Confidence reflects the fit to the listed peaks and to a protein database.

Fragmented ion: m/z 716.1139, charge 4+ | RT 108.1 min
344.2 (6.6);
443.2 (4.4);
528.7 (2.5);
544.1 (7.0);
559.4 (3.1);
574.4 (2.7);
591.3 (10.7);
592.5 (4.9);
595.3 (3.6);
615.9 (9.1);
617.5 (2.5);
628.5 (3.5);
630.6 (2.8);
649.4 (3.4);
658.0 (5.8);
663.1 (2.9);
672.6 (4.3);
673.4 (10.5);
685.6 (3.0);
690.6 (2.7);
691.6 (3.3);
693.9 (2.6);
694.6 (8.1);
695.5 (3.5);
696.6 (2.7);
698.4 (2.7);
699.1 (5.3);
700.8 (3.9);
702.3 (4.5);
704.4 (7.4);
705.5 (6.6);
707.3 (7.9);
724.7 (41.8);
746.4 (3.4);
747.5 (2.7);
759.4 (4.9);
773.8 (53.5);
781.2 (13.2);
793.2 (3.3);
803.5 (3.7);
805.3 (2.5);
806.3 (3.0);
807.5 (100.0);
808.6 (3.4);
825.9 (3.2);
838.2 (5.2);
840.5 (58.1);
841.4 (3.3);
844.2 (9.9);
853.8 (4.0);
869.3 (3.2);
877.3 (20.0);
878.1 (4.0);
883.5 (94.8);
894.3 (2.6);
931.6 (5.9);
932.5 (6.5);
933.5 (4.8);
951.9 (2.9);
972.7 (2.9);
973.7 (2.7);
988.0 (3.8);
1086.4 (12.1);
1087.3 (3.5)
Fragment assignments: 807.5 (y21³⁺), 840.5 (y22³⁺ +V), 883.5 (y23³⁺ +E), 344.2 (b3 +DVE), 443.2 (b4 +V), 781.2 (b21³⁺), 877.3 (y23-H2O³⁺), 673.4 (y6-H2O or b6-H2O), 724.7 (y19³⁺ or b19³⁺), 773.8 (b13²⁺ or y20³⁺), 1086.4 (y19²⁺ or b19²⁺)
Peptide candidates:
- DVEVTFPEEYHAEDLAGK[Carbamyl]PAVFKVK (toss-up)
- DVEVTFPEEYHAEDLAGKPAVFK[Carbamyl]VK (long shot)
- DVEVTFPEEYHAEDLAGKPAVFKVK[Carbamyl] (long shot)
Neutral mass: 2860.426 Da

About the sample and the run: Species sampled: Bacillus subtilis subsp. subtilis str. 168. Experimental condition: strain: 168 trp+; material: cells; extract: Lys-C digest; method: LTQ Orbitrap Elite, CID. Fragmentation used: CID. Fragment masses are of low resolution, good to about 0.5 m/z.